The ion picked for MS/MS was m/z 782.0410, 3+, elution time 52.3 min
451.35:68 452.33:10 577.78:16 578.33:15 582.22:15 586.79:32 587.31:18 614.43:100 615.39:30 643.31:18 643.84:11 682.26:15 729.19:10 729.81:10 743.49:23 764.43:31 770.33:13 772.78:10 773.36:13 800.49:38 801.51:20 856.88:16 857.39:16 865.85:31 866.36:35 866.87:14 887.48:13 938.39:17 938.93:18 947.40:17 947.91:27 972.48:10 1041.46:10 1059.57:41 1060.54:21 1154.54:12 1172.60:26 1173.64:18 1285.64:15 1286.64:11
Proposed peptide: THTDTESEASILGDSGEYK[TMTpro] 99%
Modified residues: a TMTpro tag on K19
Formula: C92[13C]7H155N23[15N]2O40
Intensity explained: 63%
Bonds covered: 8 of 18
Source protein: Peptidyl-tRNA hydrolase 2, mitochondrial (PTRH2, Q9Y3E5)
Location: 48-66
Taxon: Homo sapiens
Observed mass: 2343.101 Da
Residues whose order the peaks leave open: T1-A9, S10-I11, G13-D14
Peak assignments:
451.35 → y1
614.43 → y2
743.49 → y3
800.49 → y4
887.48 → y5
1059.57 → y7
972.48 → b9
586.79 → b11++
729.81 → b14++
772.78 → b15++
866.36 → b17++
947.40 → b18++
1041.46 → b10-H2O
1154.54 → b11-H2O
856.88 → b17-H2O++
643.31 → b12++ or y9++
1172.60 → y8 or b11
1285.64 → b12 or y9
452.33 → y1 isotope
615.39 → y2 isotope
1060.54 → y7 isotope

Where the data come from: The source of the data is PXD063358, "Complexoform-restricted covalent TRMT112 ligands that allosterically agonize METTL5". Organism of origin: Homo sapiens. Sample conditions: strain: Ramos; material: cells; extract: streptavidin enrichment of probe-labelled proteins (protein-directed ABPP); method: TMT multiplex, MS3, Orbitrap; multiplexed conditions: DMSO or competitors FWG-1A, FWG-1B, FWG-2A, FWG-2B (50 µM, 3 h) followed by alkyne probes FWG-3A, FWG-3B, FWG-4A, FWG-4B (10 µM, 1 h); fraction: 03. The digesting enzyme was trypsin. Fragmentation method: CID. MS2 resolution: low (0.5 m/z tolerance).